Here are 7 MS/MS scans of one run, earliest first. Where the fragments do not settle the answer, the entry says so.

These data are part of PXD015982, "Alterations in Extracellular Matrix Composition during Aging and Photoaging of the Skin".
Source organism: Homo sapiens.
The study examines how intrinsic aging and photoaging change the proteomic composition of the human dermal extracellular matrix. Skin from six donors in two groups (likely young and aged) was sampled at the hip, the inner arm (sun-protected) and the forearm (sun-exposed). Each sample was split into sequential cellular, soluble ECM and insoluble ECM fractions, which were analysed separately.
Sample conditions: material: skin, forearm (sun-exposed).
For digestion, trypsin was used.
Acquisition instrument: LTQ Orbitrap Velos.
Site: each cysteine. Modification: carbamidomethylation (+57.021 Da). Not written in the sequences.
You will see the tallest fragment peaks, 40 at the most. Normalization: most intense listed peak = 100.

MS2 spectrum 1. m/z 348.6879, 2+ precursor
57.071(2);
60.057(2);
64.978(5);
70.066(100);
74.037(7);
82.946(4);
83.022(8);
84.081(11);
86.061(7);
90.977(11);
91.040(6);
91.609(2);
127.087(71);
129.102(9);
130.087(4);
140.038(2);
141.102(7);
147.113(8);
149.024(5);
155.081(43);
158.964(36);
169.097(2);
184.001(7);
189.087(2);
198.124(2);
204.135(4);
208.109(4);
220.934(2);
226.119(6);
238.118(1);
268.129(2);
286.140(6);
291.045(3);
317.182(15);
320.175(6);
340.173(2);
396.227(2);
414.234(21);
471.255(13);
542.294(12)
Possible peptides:
* GPAGPP(+15.99)GK [75%]
Fragment annotation:
57.071(2) = none;
60.057(2) = none;
64.978(5) = none;
70.066(100) = imm. P;
74.037(7) = none;
82.946(4) = none;
83.022(8) = none;
84.081(11) = imm. K-17;
86.061(7) = none;
90.977(11) = none;
91.040(6) = none;
91.609(2) = none;
127.087(71) = a2;
129.102(9) = y1-18;
130.087(4) = y1-17;
140.038(2) = none;
141.102(7) = PA-28 internal;
147.113(8) = y1;
149.024(5) = none;
155.081(43) = b2;
158.964(36) = none;
169.097(2) = PA internal;
184.001(7) = none;
189.087(2) = none;
198.124(2) = a3;
204.135(4) = y2;
208.109(4) = b3-18;
220.934(2) = none;
226.119(6) = b3;
238.118(1) = none;
268.129(2) = GPP(+15.99) internal;
286.140(6) = none;
291.045(3) = none;
317.182(15) = y3;
320.175(6) = y7^2;
340.173(2) = precursor-17^2;
396.227(2) = y4-18;
414.234(21) = y4;
471.255(13) = y5;
542.294(12) = y6

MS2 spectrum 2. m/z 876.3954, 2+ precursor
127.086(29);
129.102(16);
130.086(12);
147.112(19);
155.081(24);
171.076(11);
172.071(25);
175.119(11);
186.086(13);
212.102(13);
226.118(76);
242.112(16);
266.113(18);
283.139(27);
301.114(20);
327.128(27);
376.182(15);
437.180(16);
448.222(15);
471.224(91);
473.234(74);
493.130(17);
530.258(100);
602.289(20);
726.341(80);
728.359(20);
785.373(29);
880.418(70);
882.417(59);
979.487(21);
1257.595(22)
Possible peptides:
* NGETGP(+15.99)QGPP(+15.99)GPTGPGGDK [30%]
* NGETGPQGP(+15.99)P(+15.99)GPTGPGGDK [30%]
* NGETGP(+15.99)QGP(+15.99)PGPTGPGGDK [15%]
Positional isomers that this scan does not fully resolve.
Fragment annotation for the leading candidate:
127.086(29) = GP-28 internal;
129.102(16) = y1-18;
130.086(12) = y1-17;
147.112(19) = y1;
155.081(24) = GP internal;
171.076(11) = GP(+15.99) internal;
172.071(25) = b2;
175.119(11) = none;
186.086(13) = QG internal;
212.102(13) = GPG internal;
226.118(76) = none;
242.112(16) = P(+15.99)Q internal;
266.113(18) = none;
283.139(27) = QGP internal;
301.114(20) = b3;
327.128(27) = PGGD internal;
376.182(15) = y4;
437.180(16) = none;
448.222(15) = none;
471.224(91) = none;
473.234(74) = y5;
493.130(17) = none;
530.258(100) = y6;
602.289(20) = none;
726.341(80) = y16^2;
728.359(20) = y8;
785.373(29) = y9;
880.418(70) = y10-18;
882.417(59) = none;
979.487(21) = none;
1257.595(22) = none

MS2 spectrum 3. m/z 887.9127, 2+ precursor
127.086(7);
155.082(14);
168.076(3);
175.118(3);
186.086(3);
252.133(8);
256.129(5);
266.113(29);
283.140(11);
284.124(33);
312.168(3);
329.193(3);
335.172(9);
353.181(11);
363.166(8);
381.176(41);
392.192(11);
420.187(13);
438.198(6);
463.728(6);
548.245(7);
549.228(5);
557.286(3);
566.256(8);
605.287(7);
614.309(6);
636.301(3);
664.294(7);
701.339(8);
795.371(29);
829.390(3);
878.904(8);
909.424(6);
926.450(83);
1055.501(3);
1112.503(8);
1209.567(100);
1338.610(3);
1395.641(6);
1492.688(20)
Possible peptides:
* QGPPGEPGEPGASGPMGPR [99%]
Fragment annotation:
127.086(7) = GP-28 internal;
155.082(14) = GP internal;
168.076(3) = b2-18;
175.118(3) = y1;
186.086(3) = b2;
252.133(8) = GPP internal;
256.129(5) = none;
266.113(29) = b3-17;
283.140(11) = b3;
284.124(33) = PGE internal;
312.168(3) = y3-17;
329.193(3) = y3;
335.172(9) = none;
353.181(11) = none;
363.166(8) = b4-17;
381.176(41) = PPGE internal;
392.192(11) = none;
420.187(13) = b5-17;
438.198(6) = PGEPG internal;
463.728(6) = y10^2;
548.245(7) = b6-18;
549.228(5) = b6-17;
557.286(3) = y5;
566.256(8) = b6;
605.287(7) = y13^2;
614.309(6) = y6;
636.301(3) = none;
664.294(7) = none;
701.339(8) = y7;
795.371(29) = y17^2;
829.390(3) = y9;
878.904(8) = precursor-18^2;
909.424(6) = y10-17;
926.450(83) = y10;
1055.501(3) = y11;
1112.503(8) = none;
1209.567(100) = y13;
1338.610(3) = y14;
1395.641(6) = y15;
1492.688(20) = y16

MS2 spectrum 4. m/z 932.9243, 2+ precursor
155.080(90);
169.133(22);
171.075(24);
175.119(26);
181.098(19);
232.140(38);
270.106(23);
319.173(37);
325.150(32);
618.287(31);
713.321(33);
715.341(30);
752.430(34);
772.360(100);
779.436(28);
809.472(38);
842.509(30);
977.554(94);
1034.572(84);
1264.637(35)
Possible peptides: unassigned

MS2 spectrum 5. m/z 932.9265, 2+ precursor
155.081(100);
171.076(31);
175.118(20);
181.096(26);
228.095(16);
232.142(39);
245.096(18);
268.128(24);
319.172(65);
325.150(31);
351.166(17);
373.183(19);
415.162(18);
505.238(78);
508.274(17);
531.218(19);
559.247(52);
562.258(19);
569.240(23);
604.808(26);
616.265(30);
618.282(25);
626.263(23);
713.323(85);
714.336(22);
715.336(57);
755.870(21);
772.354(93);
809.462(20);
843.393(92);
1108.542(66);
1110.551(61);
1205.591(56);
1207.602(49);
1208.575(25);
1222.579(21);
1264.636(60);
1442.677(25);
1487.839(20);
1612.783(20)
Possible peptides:
* GP(+15.99)P(+15.99)GP(+15.99)M(+15.99)GPPGLAGPP(+15.99)GESGR [55%]
* GPP(+15.99)GPM(+15.99)GP(+15.99)P(+15.99)GLAGPP(+15.99)GESGR [10%]
Positional isomers that this scan does not fully resolve.
Fragment annotation for the leading candidate:
155.081(100) = GP internal;
171.076(31) = b2;
175.118(20) = y1;
181.096(26) = none;
228.095(16) = none;
232.142(39) = y2;
245.096(18) = none;
268.128(24) = GPP(+15.99) internal;
319.172(65) = y3;
325.150(31) = GPP(+15.99)G internal;
351.166(17) = none;
373.183(19) = none;
415.162(18) = P(+15.99)M(+15.99)GP internal;
505.238(78) = y5;
508.274(17) = none;
531.218(19) = none;
559.247(52) = none;
562.258(19) = none;
569.240(23) = P(+15.99)M(+15.99)GPPG internal;
604.808(26) = none;
616.265(30) = none;
618.282(25) = y6;
626.263(23) = none;
713.323(85) = none;
714.336(22) = none;
715.336(57) = y7;
755.870(21) = none;
772.354(93) = y8;
809.462(20) = none;
843.393(92) = y9;
1108.542(66) = none;
1110.551(61) = y12;
1205.591(56) = none;
1207.602(49) = y13;
1208.575(25) = none;
1222.579(21) = none;
1264.636(60) = y14;
1442.677(25) = none;
1487.839(20) = none;
1612.783(20) = none

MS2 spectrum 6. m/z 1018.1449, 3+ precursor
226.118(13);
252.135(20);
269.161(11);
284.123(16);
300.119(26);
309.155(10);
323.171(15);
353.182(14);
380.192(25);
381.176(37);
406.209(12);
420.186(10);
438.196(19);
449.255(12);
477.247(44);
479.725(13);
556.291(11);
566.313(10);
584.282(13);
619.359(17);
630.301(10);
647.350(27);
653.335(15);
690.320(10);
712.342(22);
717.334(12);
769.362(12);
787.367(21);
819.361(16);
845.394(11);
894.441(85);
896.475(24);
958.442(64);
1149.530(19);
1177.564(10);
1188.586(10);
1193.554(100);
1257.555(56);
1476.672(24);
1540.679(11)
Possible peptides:
* GLPGPPGAPGPQGFQGPPGEP(+15.99)GEP(+15.99)GASGPM(+15.99)GPR [40%]
Fragment annotation:
226.118(13) = PGA internal;
252.135(20) = PGP internal;
269.161(11) = none;
284.123(16) = PGE internal;
300.119(26) = GEP(+15.99) internal;
309.155(10) = GPPG internal;
323.171(15) = PPGA internal;
353.182(14) = none;
380.192(25) = PGPQ internal;
381.176(37) = PPGE internal;
406.209(12) = PGPPG internal;
420.186(10) = none;
438.196(19) = none;
449.255(12) = none;
477.247(44) = PGPPGA internal;
479.725(13) = y10^2;
556.291(11) = none;
566.313(10) = none;
584.282(13) = PGPQGF internal;
619.359(17) = a8;
630.301(10) = y6;
647.350(27) = b8;
653.335(15) = y7-64;
690.320(10) = none;
712.342(22) = none;
717.334(12) = y7;
769.362(12) = none;
787.367(21) = y17-64^2;
819.361(16) = y17^2;
845.394(11) = y9;
894.441(85) = y10-64;
896.475(24) = none;
958.442(64) = y10;
1149.530(19) = none;
1177.564(10) = none;
1188.586(10) = none;
1193.554(100) = y13-64;
1257.555(56) = y13;
1476.672(24) = y16-64;
1540.679(11) = y16

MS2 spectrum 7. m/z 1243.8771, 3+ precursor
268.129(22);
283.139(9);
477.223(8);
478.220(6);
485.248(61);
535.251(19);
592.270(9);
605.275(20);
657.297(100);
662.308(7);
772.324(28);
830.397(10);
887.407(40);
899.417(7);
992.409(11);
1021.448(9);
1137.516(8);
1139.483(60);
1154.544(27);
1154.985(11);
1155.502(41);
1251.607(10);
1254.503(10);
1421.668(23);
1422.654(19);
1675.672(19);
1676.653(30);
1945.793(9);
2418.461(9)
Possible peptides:
* GPQGHQGPAGP(+15.99)PGPP(+15.99)GP(+15.99)PGPP(+15.99)GVSGGGYDFGYDGDFYR [10%]
* GPQGHQGPAGPP(+15.99)GPP(+15.99)GP(+15.99)PGP(+15.99)PGVSGGGYDFGYDGDFYR [10%]
* GPQGHQGPAGP(+15.99)PGPP(+15.99)GPP(+15.99)GP(+15.99)PGVSGGGYDFGYDGDFYR [10%]
* GPQGHQGPAGP(+15.99)PGPP(+15.99)GPPGP(+15.99)P(+15.99)GVSGGGYDFGYDGDFYR [5%]
Positional isomers that this scan does not fully resolve.
Fragment annotation for the leading candidate:
268.129(22) = GP(+15.99)P internal;
283.139(9) = b3;
477.223(8) = b5;
478.220(6) = none;
485.248(61) = y3;
535.251(19) = P(+15.99)PGPP(+15.99)G internal;
592.270(9) = none;
605.275(20) = b6;
657.297(100) = y5;
662.308(7) = b7;
772.324(28) = y6;
830.397(10) = b9;
887.407(40) = b10;
899.417(7) = none;
992.409(11) = y8;
1021.448(9) = y19^2;
1137.516(8) = b13-17;
1139.483(60) = y9;
1154.544(27) = b13;
1154.985(11) = y22^2;
1155.502(41) = none;
1251.607(10) = b14;
1254.503(10) = y10;
1421.668(23) = b16;
1422.654(19) = none;
1675.672(19) = y15;
1676.653(30) = none;
1945.793(9) = none;
2418.461(9) = none